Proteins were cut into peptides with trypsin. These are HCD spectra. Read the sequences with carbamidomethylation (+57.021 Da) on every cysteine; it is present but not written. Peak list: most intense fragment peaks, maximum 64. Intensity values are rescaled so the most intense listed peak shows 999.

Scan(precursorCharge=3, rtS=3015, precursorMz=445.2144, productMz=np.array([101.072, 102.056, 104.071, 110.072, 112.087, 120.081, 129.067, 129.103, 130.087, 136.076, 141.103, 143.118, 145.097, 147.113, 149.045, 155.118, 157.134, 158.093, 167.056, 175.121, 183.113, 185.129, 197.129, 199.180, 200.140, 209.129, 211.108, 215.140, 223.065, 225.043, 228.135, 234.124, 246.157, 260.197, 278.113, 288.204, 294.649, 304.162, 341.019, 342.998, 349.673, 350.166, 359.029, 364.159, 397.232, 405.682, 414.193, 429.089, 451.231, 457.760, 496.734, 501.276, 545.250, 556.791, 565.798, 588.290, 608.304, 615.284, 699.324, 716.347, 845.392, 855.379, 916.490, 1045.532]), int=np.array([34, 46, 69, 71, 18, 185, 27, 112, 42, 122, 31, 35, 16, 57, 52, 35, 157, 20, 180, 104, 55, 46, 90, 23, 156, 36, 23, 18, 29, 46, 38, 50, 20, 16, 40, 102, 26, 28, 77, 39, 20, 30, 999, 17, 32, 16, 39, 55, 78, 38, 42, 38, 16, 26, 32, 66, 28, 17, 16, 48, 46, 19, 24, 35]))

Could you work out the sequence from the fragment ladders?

The precursor's neutral mass is 1332.621 Da, given m/z 445.2144 and charge 3+.

y ladder, starting at 19.018 for water plus a proton, read from the C-terminus:
y1 175.121: +156.103 = R
y2 304.162: +129.041 = E
y3 451.231: +147.069 = F
y4 588.290: +137.059 = H
y5 716.347: +128.057 = Q
y6 845.392: +129.045 = E
Last y ion to whole peptide (MH+): 488.24 = unidentified residues

Partial sequence: [488.24]EQHFER.

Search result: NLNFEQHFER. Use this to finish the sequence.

NLNF weighs 488.238, for the gap of 488.24.
Its calculated mass is 1332.621 Da, and the precursor gives 1332.621.

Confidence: 99%
Assigned peaks: 175.121 [y1] | 304.162 [y2] | 451.231 [y3] | 588.290 [y4] | 294.649 [y4 2+] | 716.347 [y5] | 845.392 [y6] | 496.734 [y7 2+] | 228.135 [b2] | 158.093 [y1-NH3] | 699.324 [y5-NH3] | 349.673 [y5-H2O 2+] | 350.166 [y5-NH3 2+] | 414.193 [y6-H2O 2+] | 211.108 [b2-NH3] | 200.140 [a2] | 101.072 [imm Q] | 102.056 [imm E] | 110.072 [imm H] | 112.087 [imm R-NH3] | 120.081 [imm F]